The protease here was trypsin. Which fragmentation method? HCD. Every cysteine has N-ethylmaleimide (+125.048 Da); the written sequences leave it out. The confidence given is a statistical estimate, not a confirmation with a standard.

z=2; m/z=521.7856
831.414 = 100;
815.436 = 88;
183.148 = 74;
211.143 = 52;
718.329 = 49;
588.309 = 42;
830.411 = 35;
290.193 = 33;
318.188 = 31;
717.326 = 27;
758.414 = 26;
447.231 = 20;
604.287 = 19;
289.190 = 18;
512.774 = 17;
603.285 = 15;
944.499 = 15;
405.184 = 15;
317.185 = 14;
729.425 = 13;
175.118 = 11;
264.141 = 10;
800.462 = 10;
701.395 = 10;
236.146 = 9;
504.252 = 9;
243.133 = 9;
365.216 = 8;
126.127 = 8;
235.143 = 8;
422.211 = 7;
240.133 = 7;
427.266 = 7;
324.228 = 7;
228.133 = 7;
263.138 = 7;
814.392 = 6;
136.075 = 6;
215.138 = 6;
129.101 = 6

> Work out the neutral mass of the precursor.
A neutral mass of 1041.557 Da follows from (m/z − 1.00728) × 2.

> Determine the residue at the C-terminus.
Arginine, symbol R.

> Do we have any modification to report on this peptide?
No modifications to list.

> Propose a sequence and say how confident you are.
{"AGVGGLGDQIR": "99%"}

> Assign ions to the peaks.
175.118 y1, 588.309 y5, 701.395 y6, 758.414 y7, 815.436 y8, 228.133 b3, 512.774 prec-18^2

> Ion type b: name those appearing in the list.
b3.

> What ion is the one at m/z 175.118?
At m/z 175.118 the ion is y1, which denotes the last residue (R), charge 1+.

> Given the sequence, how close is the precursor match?
-0.1 ppm, based on a calculated m/z of 521.7856.